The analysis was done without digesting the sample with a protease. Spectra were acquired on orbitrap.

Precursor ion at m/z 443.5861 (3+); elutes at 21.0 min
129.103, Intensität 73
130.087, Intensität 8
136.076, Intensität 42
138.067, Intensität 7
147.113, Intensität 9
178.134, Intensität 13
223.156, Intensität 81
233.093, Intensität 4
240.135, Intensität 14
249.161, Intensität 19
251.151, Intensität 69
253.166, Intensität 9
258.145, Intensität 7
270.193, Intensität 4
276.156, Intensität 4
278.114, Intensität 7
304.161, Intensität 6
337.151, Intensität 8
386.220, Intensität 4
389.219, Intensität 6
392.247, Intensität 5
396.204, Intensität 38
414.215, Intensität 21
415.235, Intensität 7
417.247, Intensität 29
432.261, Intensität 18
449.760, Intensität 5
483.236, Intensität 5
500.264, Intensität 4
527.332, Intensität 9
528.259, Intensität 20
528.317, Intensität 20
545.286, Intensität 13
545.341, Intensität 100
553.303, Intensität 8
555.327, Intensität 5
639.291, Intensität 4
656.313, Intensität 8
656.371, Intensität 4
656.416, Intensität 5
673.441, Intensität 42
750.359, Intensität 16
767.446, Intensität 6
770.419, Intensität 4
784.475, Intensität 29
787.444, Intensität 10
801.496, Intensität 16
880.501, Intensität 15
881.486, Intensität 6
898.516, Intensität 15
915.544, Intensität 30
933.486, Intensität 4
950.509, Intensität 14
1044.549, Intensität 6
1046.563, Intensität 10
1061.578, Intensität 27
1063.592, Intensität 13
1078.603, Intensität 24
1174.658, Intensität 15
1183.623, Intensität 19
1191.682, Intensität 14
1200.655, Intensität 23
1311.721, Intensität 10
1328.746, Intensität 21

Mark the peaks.
147.113 [y1+], 276.156 [y2+], 432.261 [y3+], 545.341 [y4+], 673.441 [y5+], 801.496 [y6+], 915.544 [y7+], 1078.603 [y8+], 1191.682 [y9+], 251.151 [b2+], 414.215 [b3+], 528.259 [b4+], 656.313 [b5+], 129.103 [y1-H2O+], 130.087 [y1-NH3+], 258.145 [y2-H2O+], 415.235 [y3-NH3+], 527.332 [y4-H2O+], 528.317 [y4-NH3+], 656.416 [y5-NH3+], 784.475 [y6-NH3+], 392.247 [y6-H2O++], 898.516 [y7-NH3+], 449.760 [y7-NH3++], 1061.578 [y8-NH3+], 1174.658 [y9-NH3+], 396.204 [b3-H2O+], 639.291 [b5-NH3+], 223.156 [a2+], 386.220 [a3+], 500.264 [a4+], 1328.746 [precursor+], 270.193 [internal-LR], 278.114 [internal-YN], 136.076 [imm. Y]

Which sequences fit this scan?
HLYNQKLREK
How sure: confident
Alternative assignments: -